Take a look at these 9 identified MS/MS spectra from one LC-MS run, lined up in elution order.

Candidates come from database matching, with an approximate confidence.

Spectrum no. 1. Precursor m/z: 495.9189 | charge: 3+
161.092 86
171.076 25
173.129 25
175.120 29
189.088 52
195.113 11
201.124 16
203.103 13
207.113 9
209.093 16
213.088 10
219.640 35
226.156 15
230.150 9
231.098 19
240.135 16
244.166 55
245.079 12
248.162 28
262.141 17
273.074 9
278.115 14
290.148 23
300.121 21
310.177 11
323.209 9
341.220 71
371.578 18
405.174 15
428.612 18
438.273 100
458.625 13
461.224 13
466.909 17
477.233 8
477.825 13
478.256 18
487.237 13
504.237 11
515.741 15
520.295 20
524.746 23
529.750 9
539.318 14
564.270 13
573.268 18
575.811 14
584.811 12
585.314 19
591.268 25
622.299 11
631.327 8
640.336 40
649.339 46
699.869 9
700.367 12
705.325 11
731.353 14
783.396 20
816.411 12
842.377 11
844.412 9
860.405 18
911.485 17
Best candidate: STEEKKDETPPPK (99%)
Molecular formula: C63H104N16O25
Error: -0.7 ppm
Bonds covered: 10 of 12
Protein's organism: Bombyx mori
Neutral mass: 1484.735 Da
Marked peaks: 244.17 is y2, 341.22 is y3, 438.27 is y4, 219.64 is y4++, 539.32 is y5, 783.40 is y7, 911.49 is y8, 520.30 is y9++, 584.81 is y10++, 649.34 is y11++, 699.87 is y12++, 466.91 is y12+++, 189.09 is b2, 524.75 is b9++, 573.27 is b10++, 226.16 is y2-H2O, 323.21 is y3-H2O, 575.81 is y10-H2O++, 640.34 is y11-H2O++, 171.08 is b2-H2O, 300.12 is b3-H2O, 515.74 is b9-H2O++, 564.27 is b10-H2O++, 161.09 is a2, 195.11 is internal PP, 203.10 is internal TE-CO, 213.09 is internal TE-H2O, 231.10 is internal TE, 245.08 is internal DE, 700.37 is y12++ isotope

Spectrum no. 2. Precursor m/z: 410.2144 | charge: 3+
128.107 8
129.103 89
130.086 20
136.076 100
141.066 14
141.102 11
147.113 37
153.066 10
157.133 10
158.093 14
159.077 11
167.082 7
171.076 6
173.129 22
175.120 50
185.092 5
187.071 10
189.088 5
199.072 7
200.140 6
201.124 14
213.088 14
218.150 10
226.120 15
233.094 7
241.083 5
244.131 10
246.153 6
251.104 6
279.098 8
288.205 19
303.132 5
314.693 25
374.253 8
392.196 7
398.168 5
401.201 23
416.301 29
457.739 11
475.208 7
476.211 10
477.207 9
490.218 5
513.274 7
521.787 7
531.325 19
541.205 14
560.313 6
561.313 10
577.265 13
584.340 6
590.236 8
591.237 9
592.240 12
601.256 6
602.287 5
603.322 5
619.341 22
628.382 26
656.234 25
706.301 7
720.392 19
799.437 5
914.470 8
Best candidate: ADKDGNPDKIR (99%)
Molecular formula: C50H85N17O19
Error: +0.5 ppm
Bonds covered: 8 of 10
Neutral mass: 1227.621 Da
Marked peaks: 175.12 is y1, 288.21 is y2, 416.30 is y3, 531.33 is y4, 628.38 is y5, 314.69 is y5++, 799.44 is y7, 914.47 is y8, 457.74 is y8++, 521.79 is y9++, 187.07 is b2, 601.26 is b6, 158.09 is y1-NH3, 200.14 is y3-NH3++, 513.27 is y9-NH3++, 398.17 is b8-H2O++, 159.08 is a2

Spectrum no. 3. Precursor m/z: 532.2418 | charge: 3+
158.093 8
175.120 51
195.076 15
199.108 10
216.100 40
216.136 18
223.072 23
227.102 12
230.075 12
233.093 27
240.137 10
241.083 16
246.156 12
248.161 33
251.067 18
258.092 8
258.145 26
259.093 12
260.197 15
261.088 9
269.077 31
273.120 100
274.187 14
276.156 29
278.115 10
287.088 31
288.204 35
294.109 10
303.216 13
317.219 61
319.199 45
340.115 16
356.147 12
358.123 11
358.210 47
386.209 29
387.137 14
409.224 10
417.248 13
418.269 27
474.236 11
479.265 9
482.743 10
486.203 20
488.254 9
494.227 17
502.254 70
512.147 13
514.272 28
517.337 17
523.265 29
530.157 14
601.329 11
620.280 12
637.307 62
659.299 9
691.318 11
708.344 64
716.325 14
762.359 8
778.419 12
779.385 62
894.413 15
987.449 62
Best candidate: YNDSKPC[+57.0215]EVPEEK (99%)
Molecular formula: C67H103N17O26S
Error: +3.4 ppm
Bonds covered: 6 of 12
Neutral mass: 1593.704 Da
Marked peaks: 276.16 is y2, 502.25 is y4, 601.33 is y5, 987.45 is y8, 494.23 is y8++, 659.30 is y11++, 716.33 is y12++, 278.12 is b2, 258.15 is y2-H2O, 261.09 is b2-NH3

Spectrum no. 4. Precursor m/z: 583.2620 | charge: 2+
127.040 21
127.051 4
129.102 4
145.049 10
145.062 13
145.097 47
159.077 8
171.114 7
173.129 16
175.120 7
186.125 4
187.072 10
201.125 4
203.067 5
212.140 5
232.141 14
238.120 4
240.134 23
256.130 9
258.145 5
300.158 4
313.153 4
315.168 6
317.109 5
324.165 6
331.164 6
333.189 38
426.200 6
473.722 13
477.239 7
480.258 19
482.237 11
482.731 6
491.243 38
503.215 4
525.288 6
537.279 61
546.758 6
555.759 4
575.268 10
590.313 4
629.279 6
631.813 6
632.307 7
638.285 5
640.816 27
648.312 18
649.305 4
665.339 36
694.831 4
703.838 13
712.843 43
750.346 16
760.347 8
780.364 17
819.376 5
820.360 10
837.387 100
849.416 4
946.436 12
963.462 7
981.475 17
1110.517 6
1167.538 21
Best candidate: SDNVC[+57.0215]LSNEK (90%)
Molecular formula: C45H76N14O20S
Error: +1.2 ppm
Bonds covered: 5 of 9
Protein's organism: Bombyx mori
Neutral mass: 1164.509 Da
Marked peaks: 477.24 is y4, 590.31 is y5, 750.35 is y6, 849.42 is y7, 963.46 is y8, 482.24 is y8++, 203.07 is b2, 317.11 is b3, 129.10 is y1-H2O, 258.15 is y2-H2O, 946.44 is y8-NH3, 473.72 is y8-NH3++

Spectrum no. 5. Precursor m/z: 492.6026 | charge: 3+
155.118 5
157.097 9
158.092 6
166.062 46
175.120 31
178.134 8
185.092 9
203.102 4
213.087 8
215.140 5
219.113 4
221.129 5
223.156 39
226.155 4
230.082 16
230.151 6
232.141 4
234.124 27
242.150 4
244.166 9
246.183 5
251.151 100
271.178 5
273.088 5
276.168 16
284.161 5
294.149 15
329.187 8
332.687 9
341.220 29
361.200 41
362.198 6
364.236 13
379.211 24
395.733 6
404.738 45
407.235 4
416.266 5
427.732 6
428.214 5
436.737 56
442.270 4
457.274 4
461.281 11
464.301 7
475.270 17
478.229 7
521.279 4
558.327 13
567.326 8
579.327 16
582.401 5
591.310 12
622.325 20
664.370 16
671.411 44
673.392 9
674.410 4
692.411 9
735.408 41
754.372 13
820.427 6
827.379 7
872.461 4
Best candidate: SPVKPTMAPPEPPK (90%)
Molecular formula: C67H110N16O19S
Error: +0.4 ppm
Bonds covered: 6 of 13
Neutral mass: 1474.786 Da
Marked peaks: 244.17 is y2, 341.22 is y3, 664.37 is y6, 332.69 is y6++, 735.41 is y7, 185.09 is b2, 284.16 is b3, 226.16 is y2-H2O, 362.20 is b7-H2O++, 157.10 is a2

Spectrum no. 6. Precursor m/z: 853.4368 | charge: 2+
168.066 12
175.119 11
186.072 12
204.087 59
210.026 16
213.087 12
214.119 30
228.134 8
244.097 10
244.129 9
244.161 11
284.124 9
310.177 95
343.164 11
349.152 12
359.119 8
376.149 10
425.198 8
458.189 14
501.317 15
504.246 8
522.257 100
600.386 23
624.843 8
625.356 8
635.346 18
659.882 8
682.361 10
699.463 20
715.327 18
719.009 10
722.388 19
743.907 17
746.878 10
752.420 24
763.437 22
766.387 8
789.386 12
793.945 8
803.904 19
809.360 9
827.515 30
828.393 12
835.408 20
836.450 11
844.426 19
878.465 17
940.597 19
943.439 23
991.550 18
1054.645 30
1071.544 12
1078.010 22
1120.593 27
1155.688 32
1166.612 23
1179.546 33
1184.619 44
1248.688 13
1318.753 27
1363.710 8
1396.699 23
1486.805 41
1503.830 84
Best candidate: VNEDKELDKLPDYK (99%)
Molecular formula: C75H120N18O27
Error: +1.2 ppm
Bonds covered: 11 of 13
Protein's organism: Bombyx mori
Neutral mass: 1704.859 Da
Marked peaks: 310.18 is y2, 522.26 is y4, 635.35 is y5, 763.44 is y6, 878.47 is y7, 991.55 is y8, 1120.59 is y9, 1248.69 is y10, 624.84 is y10++, 1363.71 is y11, 682.36 is y11++, 746.88 is y12++, 803.90 is y13++, 214.12 is b2, 343.16 is b3, 458.19 is b4, 715.33 is b6, 943.44 is b8, 1071.54 is b9, 1184.62 is b10, 1396.70 is b12, 504.25 is y4-H2O, 1166.61 is b10-H2O, 844.43 is prec-H2O++, 213.09 is internal PD, 244.13 is internal DK, 359.12 is internal NED, 376.15 is internal PDY

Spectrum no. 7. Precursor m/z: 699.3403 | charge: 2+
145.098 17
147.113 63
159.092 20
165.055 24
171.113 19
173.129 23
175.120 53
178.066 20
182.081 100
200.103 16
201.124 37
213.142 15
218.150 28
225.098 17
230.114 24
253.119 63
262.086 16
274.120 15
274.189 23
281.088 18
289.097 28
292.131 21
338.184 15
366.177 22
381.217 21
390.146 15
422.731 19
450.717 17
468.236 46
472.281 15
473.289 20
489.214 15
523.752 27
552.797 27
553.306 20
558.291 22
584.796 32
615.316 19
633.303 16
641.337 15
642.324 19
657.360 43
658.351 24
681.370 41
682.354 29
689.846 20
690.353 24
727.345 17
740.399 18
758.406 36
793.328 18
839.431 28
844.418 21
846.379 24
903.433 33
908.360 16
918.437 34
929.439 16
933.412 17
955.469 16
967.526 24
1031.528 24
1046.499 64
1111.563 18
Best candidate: TAGAAADLGAAM[+15.9949]YAK (90%)
Molecular formula: C59H96N16O21S
Error: +0.3 ppm
Bonds covered: 6 of 14
Neutral mass: 1396.666 Da
Marked peaks: 147.11 is y1, 218.15 is y2, 381.22 is y3, 727.35 is y7, 955.47 is y9, 584.80 is y12++, 230.11 is b3, 201.12 is y2-NH3, 145.10 is a2

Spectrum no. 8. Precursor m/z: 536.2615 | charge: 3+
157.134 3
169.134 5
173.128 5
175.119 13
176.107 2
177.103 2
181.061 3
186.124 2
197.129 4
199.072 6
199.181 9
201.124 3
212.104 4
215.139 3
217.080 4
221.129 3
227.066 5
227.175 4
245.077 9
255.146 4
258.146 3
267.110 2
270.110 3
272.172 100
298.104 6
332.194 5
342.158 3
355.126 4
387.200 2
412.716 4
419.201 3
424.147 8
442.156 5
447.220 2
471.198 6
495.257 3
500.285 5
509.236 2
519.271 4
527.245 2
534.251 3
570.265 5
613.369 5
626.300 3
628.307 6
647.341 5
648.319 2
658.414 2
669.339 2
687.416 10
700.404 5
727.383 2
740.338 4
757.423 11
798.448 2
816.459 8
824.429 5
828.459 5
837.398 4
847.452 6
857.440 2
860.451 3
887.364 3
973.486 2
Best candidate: GFHEVVTPNMYNAK (90%)
Molecular formula: C72H107N19O21S
Error: +1.1 ppm
Bonds covered: 9 of 13
Neutral mass: 1605.763 Da
Marked peaks: 332.19 is y3, 495.26 is y4, 626.30 is y5, 740.34 is y6, 837.40 is y7, 419.20 is y7++, 342.16 is b3, 471.20 is b4, 570.27 is b5, 669.34 is b6, 201.12 is y2-NH3, 177.10 is a2
Likely co-fragmented peptide: EDAGSILDPR (2+, m/z 536.77): 175.12 is y1, 245.08 is b2, 272.17 is y2, 387.20 is y3, 500.29 is y4, 613.37 is y5, 700.40 is y6, 757.42 is y7, 828.46 is y8

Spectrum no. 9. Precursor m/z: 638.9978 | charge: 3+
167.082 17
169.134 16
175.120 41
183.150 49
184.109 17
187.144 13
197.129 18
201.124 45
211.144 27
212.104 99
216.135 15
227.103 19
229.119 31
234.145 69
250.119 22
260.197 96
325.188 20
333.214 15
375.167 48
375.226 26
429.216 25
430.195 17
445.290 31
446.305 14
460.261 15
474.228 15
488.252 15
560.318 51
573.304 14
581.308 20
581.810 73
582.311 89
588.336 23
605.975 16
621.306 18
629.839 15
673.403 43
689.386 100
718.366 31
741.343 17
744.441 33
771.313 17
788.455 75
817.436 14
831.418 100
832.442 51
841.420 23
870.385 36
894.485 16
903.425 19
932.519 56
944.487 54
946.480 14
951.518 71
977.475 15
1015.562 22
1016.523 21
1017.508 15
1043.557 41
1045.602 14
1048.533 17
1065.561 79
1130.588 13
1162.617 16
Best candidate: VPEATQDELTSALDAAKR (99%)
Molecular formula: C80H135N23O31
Error: +1.1 ppm
Bonds covered: 10 of 17
Protein's organism: Bombyx mori
Neutral mass: 1913.972 Da
Marked peaks: 175.12 is y1, 445.29 is y4, 560.32 is y5, 673.40 is y6, 744.44 is y7, 932.52 is y9, 1045.60 is y10, 605.98 is y17+++, 197.13 is b2, 741.34 is b7, 870.39 is b8, 169.13 is a2
Likely co-fragmented peptide: LPNYVTNVDLK (2+, m/z 638.35): 211.14 is b2, 260.20 is y2, 325.19 is b3, 375.23 is y3, 488.25 is b4, 588.34 is y5, 689.39 is y6, 788.46 is y7, 951.52 is y8, 1065.56 is y9, 1162.62 is y10

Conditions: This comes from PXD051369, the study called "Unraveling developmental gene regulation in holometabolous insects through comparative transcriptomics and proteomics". Biological source: Bombyx mori. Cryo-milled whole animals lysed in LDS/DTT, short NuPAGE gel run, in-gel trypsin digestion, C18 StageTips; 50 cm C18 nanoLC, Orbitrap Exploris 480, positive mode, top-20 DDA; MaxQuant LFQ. Sample details: material: whole animal; time: pupa, day 3 post-pupation; stage: pupa. Digested with trypsin. Measured on Orbitrap Exploris 480 (HCD).